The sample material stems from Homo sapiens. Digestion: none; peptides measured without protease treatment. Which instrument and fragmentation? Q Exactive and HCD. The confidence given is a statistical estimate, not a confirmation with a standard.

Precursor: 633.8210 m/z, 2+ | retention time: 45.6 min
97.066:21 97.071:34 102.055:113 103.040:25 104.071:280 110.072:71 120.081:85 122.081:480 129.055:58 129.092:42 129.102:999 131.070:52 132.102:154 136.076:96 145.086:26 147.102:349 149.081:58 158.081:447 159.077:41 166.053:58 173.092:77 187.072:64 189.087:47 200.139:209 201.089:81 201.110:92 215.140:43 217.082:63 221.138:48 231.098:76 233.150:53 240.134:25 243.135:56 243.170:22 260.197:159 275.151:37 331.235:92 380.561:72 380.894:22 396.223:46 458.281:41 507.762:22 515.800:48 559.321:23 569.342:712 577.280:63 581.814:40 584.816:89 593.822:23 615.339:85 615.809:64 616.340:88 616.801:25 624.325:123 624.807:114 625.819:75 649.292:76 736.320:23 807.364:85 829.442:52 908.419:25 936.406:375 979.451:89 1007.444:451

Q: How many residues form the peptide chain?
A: 11 residues in total.

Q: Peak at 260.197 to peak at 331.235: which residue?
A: A gap of 71.038 fits alanine (A), residue mass 71.037.

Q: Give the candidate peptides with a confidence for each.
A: REFTDSAEAKL (almost certain)

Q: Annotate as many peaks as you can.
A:
- Imm-E, 102.06
- Imm-F, 120.08
- y1, 132.10
- y2-NH3, 243.17
- y2, 260.20
- y3, 331.24
- b5, 649.29
- b6, 736.32
- b7, 807.36
- b8, 936.41
- a9, 979.45
- b9, 1007.44